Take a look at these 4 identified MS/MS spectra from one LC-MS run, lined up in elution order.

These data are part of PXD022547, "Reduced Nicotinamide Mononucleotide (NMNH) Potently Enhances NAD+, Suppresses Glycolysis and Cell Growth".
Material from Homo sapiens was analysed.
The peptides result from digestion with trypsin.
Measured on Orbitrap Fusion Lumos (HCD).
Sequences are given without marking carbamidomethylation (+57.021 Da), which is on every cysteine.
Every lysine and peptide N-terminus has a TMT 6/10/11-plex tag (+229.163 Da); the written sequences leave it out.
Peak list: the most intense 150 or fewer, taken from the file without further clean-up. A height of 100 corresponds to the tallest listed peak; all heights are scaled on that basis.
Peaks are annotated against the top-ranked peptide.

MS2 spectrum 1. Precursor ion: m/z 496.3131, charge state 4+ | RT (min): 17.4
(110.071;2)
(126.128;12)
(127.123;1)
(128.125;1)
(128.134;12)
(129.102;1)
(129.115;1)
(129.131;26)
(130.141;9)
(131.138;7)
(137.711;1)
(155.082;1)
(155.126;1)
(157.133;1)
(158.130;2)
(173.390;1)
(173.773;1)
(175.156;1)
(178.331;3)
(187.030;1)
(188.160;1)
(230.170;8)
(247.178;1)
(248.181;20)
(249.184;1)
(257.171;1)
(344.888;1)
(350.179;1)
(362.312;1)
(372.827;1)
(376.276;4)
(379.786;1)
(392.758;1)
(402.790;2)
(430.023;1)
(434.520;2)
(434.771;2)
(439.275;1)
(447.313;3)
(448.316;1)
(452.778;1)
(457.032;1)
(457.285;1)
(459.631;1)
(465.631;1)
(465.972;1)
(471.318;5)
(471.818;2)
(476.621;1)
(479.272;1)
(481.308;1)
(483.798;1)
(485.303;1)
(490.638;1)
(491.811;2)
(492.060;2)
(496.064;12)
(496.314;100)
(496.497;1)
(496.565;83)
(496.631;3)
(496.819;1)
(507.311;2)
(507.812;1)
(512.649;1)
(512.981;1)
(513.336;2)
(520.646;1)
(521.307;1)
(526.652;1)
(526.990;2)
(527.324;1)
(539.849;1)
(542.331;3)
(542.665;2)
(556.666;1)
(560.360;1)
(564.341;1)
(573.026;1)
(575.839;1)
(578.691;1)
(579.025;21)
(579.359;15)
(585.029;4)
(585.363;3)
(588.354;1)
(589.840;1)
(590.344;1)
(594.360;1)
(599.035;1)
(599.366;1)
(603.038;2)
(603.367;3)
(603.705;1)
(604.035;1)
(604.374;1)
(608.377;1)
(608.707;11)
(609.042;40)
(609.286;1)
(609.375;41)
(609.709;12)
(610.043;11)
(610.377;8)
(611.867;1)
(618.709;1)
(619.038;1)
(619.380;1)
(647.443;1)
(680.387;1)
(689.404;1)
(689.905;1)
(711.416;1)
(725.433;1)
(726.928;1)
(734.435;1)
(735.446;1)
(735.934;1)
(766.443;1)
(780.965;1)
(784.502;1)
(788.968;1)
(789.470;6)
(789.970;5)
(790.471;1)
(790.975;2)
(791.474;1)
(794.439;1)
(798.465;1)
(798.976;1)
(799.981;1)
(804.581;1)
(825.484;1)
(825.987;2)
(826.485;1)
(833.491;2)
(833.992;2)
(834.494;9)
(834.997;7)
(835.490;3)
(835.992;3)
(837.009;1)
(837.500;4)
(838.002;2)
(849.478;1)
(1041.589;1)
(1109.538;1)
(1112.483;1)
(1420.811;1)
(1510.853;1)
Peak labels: 376.276 [y1+] | 447.313 [y2+] | 804.581 [y3+] | 402.790 [y3++] | 471.318 [y4++] | 539.849 [y5++] | 452.778 [b4++] | 521.307 [b5++] | 589.840 [b6++] | 512.649 [b7+++] | 689.404 [y8-H2O++] | 689.905 [y8-NH3++] | 491.811 [precursor-H2O++++] | 492.060 [precursor-NH3++++] | 496.314 [precursor++++] | 110.071 [immonium H] | 230.170 [whole tag] | 126.128 [tag reporter] | 127.123 [tag reporter] | 128.125 [tag reporter] | 128.134 [tag reporter] | 129.131 [tag reporter] | 130.141 [tag reporter] | 131.138 [tag reporter] | 448.316 [y2+ isotope] | 471.818 [y4++ isotope] | 496.565 [precursor++++ isotope] | 496.819 [precursor++++ 2nd isotope] | 512.981 [b7+++ isotope] | 590.344 [b6++ isotope]
Candidates:
1. KTESHHKAK	fairly confident
Theoretical neutral mass: 1981.2244 Da; Neutral mass: 1981.223 Da; Residues the ladder does not order: K1-S4

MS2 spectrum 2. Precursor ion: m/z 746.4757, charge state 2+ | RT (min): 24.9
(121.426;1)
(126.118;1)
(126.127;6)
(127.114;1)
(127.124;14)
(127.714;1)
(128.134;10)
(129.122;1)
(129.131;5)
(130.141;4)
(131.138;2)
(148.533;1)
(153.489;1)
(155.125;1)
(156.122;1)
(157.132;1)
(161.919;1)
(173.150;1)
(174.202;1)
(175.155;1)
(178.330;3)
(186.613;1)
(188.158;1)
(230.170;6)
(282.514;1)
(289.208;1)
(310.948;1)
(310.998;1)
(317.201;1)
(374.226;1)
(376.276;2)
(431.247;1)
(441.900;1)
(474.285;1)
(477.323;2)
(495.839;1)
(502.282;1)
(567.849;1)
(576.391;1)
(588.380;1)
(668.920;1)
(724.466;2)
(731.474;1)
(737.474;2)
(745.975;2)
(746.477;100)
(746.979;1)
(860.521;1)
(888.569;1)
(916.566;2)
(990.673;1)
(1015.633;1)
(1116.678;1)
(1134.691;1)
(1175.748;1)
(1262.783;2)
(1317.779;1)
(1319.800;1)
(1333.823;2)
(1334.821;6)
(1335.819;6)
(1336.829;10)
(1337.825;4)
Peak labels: 376.276 [y1+] | 477.323 [y2+] | 576.391 [y3+] | 990.673 [y5+] | 495.839 [y5++] | 1175.748 [y8+] | 588.380 [y8++] | 317.201 [b1+] | 374.226 [b2+] | 431.247 [b3+] | 502.282 [b4+] | 916.566 [b6+] | 1015.633 [b7+] | 1116.678 [b8+] | 289.208 [a1+] | 474.285 [a4+] | 888.569 [a6+] | 737.474 [precursor-H2O++] | 746.477 [precursor++] | 230.170 [whole tag] | 126.118 [tag reporter] | 126.127 [tag reporter] | 127.124 [tag reporter] | 128.134 [tag reporter] | 129.131 [tag reporter] | 130.141 [tag reporter] | 131.138 [tag reporter] | 746.979 [precursor++ isotope]
Candidates:
1. SGGAGKVTK	confident
Theoretical neutral mass: 1490.9389 Da; Organism: Homo sapiens; Neutral mass: 1490.937 Da; Residues the ladder does not order: G5-K6

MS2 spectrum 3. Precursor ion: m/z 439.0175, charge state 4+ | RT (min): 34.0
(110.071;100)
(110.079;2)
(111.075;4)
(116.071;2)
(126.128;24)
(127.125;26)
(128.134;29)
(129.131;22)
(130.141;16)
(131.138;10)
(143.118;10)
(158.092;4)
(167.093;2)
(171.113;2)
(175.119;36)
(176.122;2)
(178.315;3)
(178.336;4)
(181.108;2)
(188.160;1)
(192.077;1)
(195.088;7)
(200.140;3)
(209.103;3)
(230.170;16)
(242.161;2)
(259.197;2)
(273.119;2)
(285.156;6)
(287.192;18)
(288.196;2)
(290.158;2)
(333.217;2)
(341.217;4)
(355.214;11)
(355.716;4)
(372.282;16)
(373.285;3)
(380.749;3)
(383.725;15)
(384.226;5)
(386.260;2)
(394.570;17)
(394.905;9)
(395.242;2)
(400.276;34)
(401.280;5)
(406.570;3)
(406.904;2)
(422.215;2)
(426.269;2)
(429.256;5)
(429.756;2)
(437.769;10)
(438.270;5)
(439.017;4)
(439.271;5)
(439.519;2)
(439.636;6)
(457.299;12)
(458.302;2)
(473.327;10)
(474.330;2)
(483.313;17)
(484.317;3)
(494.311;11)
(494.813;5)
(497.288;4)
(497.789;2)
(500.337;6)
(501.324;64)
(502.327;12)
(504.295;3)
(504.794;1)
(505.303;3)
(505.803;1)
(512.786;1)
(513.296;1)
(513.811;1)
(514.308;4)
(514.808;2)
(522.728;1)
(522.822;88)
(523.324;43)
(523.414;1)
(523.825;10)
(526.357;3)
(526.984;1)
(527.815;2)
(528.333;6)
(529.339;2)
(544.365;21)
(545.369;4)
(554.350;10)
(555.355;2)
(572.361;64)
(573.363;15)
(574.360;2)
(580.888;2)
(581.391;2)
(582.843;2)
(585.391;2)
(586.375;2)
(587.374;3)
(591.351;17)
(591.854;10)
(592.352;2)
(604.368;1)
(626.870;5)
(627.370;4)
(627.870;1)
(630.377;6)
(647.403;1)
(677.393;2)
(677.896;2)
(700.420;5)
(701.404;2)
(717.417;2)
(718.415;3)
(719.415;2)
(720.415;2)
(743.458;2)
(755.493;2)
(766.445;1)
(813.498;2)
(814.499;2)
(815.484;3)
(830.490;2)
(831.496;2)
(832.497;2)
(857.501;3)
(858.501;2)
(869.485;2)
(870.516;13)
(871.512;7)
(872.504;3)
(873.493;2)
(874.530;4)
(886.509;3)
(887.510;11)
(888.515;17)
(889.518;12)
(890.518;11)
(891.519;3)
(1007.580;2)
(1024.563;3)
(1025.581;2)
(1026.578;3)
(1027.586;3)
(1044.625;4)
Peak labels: 175.119 [y1+] | 647.403 [y3+] | 380.749 [y4++] | 874.530 [y5+] | 494.311 [y6++] | 522.822 [y7++] | 591.351 [y8++] | 394.570 [y8+++] | 626.870 [y9++] | 677.393 [y10++] | 287.192 [b1+] | 400.276 [b2+] | 501.324 [b3+] | 572.361 [b4+] | 355.214 [b5++] | 766.445 [b6+] | 383.725 [b6++] | 497.288 [b8++] | 526.984 [b11+++] | 158.092 [y1-NH3+] | 273.119 [y2-NH3+] | 630.377 [y3-NH3+] | 743.458 [y4-NH3+] | 857.501 [y5-NH3+] | 429.256 [y5-NH3++] | 513.811 [y7-H2O++] | 514.308 [y7-NH3++] | 582.843 [y8-NH3++] | 483.313 [b3-H2O+] | 554.350 [b4-H2O+] | 259.197 [a1+] | 372.282 [a2+] | 473.327 [a3+] | 544.365 [a4+] | 439.017 [precursor++++] | 143.118 [int. GI-CO] | 167.093 [int. HG-CO] | 171.113 [int. GI] | 181.108 [int. AH-CO] | 195.088 [int. HG] | 209.103 [int. AH] | 285.156 [int. GIN] | 341.217 [int. INI] | 422.215 [int. HGIN] | 585.391 [int. NIK] | 586.375 [int. IKD] | 700.420 [int. NIKD] | 110.071 [immonium H] | 230.170 [whole tag] | 126.128 [tag reporter] | 127.125 [tag reporter] | 128.134 [tag reporter] | 129.131 [tag reporter] | 130.141 [tag reporter] | 131.138 [tag reporter] | 111.075 [immonium H isotope] | 176.122 [y1+ isotope] | 288.196 [b1+ isotope] | 355.716 [b5++ isotope] | 373.285 [a2+ isotope] | 384.226 [b6++ isotope] | 394.905 [y8+++ isotope] | 395.242 [y8+++ 2nd isotope] | 401.280 [b2+ isotope] | 429.756 [y5-NH3++ isotope] | 439.271 [precursor++++ isotope] | 439.519 [precursor++++ 2nd isotope] | 474.330 [a3+ isotope] | 484.317 [b3-H2O+ isotope] | 494.813 [y6++ isotope] | 497.789 [b8++ isotope] | 502.327 [b3+ isotope] | 514.808 [y7-NH3++ isotope] | 523.324 [y7++ isotope] | 523.825 [y7++ 2nd isotope] | 545.369 [a4+ isotope] | 555.355 [b4-H2O+ isotope] | 573.363 [b4+ isotope] | 591.854 [y8++ isotope] | 592.352 [y8++ 2nd isotope] | 627.370 [y9++ isotope] | 627.870 [y9++ 2nd isotope] | 677.896 [y10++ isotope] | 858.501 [y5-NH3+ isotope]
Candidates:
1. GLTAHGINIKDR	confident
Theoretical neutral mass: 1752.0412 Da; Organism: Homo sapiens; Neutral mass: 1752.041 Da; Residues the ladder does not order: K10-D11

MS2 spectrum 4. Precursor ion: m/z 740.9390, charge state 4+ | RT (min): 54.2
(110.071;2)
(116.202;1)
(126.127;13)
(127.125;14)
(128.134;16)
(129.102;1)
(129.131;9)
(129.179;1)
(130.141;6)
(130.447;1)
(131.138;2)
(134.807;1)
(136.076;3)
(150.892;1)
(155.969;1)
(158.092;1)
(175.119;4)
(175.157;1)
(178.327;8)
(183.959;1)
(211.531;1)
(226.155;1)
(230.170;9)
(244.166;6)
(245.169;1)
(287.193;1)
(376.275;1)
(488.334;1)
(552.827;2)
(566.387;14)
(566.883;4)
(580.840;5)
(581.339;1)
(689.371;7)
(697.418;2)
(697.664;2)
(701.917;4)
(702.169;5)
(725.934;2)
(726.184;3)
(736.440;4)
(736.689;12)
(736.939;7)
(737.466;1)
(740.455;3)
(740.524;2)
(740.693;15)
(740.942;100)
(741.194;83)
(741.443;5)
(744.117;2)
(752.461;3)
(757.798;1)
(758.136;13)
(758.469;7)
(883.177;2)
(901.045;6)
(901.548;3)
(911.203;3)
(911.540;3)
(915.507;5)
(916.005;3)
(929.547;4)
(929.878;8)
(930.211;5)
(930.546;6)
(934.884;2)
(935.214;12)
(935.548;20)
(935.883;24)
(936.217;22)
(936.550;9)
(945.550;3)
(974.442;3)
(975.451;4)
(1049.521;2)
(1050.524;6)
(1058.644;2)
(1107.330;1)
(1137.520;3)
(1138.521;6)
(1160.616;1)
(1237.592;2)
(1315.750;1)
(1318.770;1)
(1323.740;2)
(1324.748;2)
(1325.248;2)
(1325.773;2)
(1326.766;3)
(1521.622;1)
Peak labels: 175.119 [y1+] | 566.387 [y5++] | 737.466 [y8++] | 901.045 [y11++] | 758.136 [y13+++] | 287.193 [b1+] | 689.371 [b5+] | 580.840 [b7++] | 915.507 [b13++] | 929.547 [b17+++] | 158.092 [y1-NH3+] | 736.440 [precursor-H2O++++] | 736.689 [precursor-NH3++++] | 740.942 [precursor++++] | 230.170 [whole tag] | 126.127 [tag reporter] | 127.125 [tag reporter] | 128.134 [tag reporter] | 129.131 [tag reporter] | 130.141 [tag reporter] | 131.138 [tag reporter] | 581.339 [b7++ isotope] | 736.939 [precursor-NH3++++ isotope] | 741.194 [precursor++++ isotope] | 741.443 [precursor++++ 2nd isotope] | 758.469 [y13+++ isotope] | 901.548 [y11++ isotope] | 916.005 [b13++ isotope] | 929.878 [b17+++ isotope] | 930.211 [b17+++ 2nd isotope] | 930.546 [b17+++ 3rd isotope]
Candidates:
1. GLSSDNKPMVNLDKLKER	fairly confident
Theoretical neutral mass: 2959.7300 Da; Organism: Homo sapiens; Neutral mass: 2959.727 Da; Residues the ladder does not order: L2-D5, N6-K7, P8-V10, N11-D13, K14-E17